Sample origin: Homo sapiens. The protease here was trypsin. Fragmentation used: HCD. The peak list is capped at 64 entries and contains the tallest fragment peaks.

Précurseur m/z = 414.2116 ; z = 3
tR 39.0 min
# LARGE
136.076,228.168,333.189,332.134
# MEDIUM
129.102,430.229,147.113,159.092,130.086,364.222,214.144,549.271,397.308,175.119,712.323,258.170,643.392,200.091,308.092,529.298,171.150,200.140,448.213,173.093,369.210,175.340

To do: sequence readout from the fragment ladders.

The precursor, m/z 414.2116 with charge state 3+, has neutral mass 1239.613 Da.

y ions, from the C-terminus, starting at water plus a proton (19.018):
y1 147.113: +128.095 = K
y2 333.189: +186.076 = W
y3 448.213: +115.024 = D
y4 549.271: +101.058 = T
y5 712.323: +163.052 = Y
Difference between MH+ and the last y ion: 528.30 = unidentified residues

b series, N-terminal end first, starting from the mass of a proton (1.007):
b(n) 430.229: +429.222 = unidentified residues
b(n) 529.298: +99.069 = V

Result: {429.222}VYTDWK, incomplete where a mass is shown.

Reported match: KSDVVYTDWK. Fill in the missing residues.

429.222 Da is KSDV, whose residues add up to 429.222.
The peptide's calculated mass is 1239.614 Da.

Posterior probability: 0.99
Ion assignments: y1-H2O = 129.102; y1-NH3 = 130.086; imm. Y = 136.076; y1 = 147.113; imm. W = 159.092; y2 = 333.189; b4 = 430.229; y3 = 448.213; b5 = 529.298; y4 = 549.271; y5 = 712.323